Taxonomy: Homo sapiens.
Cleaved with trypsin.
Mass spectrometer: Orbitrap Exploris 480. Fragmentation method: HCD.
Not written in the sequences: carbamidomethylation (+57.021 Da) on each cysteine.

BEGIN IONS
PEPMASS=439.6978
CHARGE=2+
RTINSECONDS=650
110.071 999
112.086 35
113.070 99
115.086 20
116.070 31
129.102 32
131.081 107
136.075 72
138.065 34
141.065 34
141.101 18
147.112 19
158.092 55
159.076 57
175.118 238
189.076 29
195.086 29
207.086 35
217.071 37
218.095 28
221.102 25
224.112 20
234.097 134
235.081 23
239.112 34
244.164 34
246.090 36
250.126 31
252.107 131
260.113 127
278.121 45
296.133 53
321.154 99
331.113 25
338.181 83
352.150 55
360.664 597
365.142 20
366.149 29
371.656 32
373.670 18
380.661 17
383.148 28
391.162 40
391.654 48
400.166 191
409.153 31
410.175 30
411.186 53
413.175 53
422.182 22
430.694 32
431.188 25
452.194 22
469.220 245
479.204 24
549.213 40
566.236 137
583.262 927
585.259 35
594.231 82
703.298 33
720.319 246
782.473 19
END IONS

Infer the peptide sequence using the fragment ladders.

The uncharged mass of the precursor at m/z 439.6978 (2+) is 877.381 Da.

y series, read from the C-terminus, starting from water plus a proton (19.018):
y1 175.118: +156.100 = R
y2 338.181: +163.063 = Y
y3 469.220: +131.039 = M
y4 583.262: +114.042 = N
y5 720.319: +137.057 = H
Subtract the last y ion from the whole peptide (MH+): 158.07 = a gap, perhaps A + S, or G + T

b ladder (N-terminus first), start = proton (1.007):
b2 159.076: +158.069 = a gap, perhaps A + S, or G + T
b3 296.133: +137.057 = H
b4 410.175: +114.042 = N
Last b ion to whole peptide (MH+, less water): 450.20 = an open gap

These steps get as far as [158.069 Da]HNMYR, leaving the gaps open.

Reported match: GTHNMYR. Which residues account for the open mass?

GT accounts for the 158.069 gap (calc. 158.069).
The whole peptide comes to 877.386 Da, against 877.381 measured.

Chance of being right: 0.99
Fragment assignments:
- 110.071: H immonium
- 112.086: R-NH3 immonium
- 131.081: a2
- 136.075: Y immonium
- 141.065: b2-H2O
- 158.092: y1-NH3
- 159.076: b2
- 175.118: y1
- 218.095: internal-NM-CO
- 221.102: internal-TH-H2O
- 224.112: internal-HN-CO
- 239.112: internal-TH
- 246.090: internal-NM
- 252.107: internal-HN
- 278.121: b3-H2O
- 296.133: b3
- 321.154: y2-NH3
- 338.181: y2
- 352.150: y5-NH3++
- 360.664: y5++
- 383.148: internal-HNM
- 409.153: internal-NMY
- 410.175: b4
- 411.186: y6++
- 430.694: precursor-H2O++
- 431.188: precursor-NH3++
- 452.194: y3-NH3
- 469.220: y3
- 566.236: y4-NH3
- 583.262: y4
- 703.298: y5-NH3
- 720.319: y5